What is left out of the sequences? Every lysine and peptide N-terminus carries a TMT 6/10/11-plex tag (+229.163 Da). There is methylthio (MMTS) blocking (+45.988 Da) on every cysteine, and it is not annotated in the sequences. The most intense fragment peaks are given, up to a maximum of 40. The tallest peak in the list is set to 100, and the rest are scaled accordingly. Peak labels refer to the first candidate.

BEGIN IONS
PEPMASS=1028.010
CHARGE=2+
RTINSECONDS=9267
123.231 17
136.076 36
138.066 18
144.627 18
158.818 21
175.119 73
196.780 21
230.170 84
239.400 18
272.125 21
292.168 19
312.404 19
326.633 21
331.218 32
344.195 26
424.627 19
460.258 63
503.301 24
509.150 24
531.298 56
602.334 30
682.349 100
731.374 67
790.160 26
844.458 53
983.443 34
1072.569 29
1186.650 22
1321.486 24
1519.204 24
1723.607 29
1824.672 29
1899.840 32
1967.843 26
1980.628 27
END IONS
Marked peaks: 136.076 Imm-Y, 175.119 y1, 230.170 tag ion, 272.125 int. EAA, 331.218 b1, 344.195 y3-NH3, 460.258 b2, 503.301 a3, 531.298 b3, 602.334 b4, 682.349 y6, 731.374 b5, 844.458 b6, 983.443 y9, 1072.569 b8
Best candidate: TEAAELVEGEDSAYSVR
Reliability: 99%
Modified residues: only the fixed ones; Molecular formula: C84[13C]4H140N21[15N]O34; Monoisotopic mass: 2054.0007 Da; Intensity explained: 62%; Bond coverage: 9 of 16; Protein match: Filamin C (FLNC, A0A5F9DNN5); Position in protein: 2164-2180; Residues the ladder does not order: V7-E8, G9-D11, S12-V16

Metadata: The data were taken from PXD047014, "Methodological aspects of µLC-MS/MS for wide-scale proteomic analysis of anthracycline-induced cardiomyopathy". The sample material stems from Oryctolagus cuniculus. Experimental condition: strain: New Zealand White; material: left ventricular myocardium; tmt channels: daunorubicin-treated and saline control, 3 animals each. The protease here was trypsin. Mass spectrometer: Q Exactive. Fragmentation method: HCD.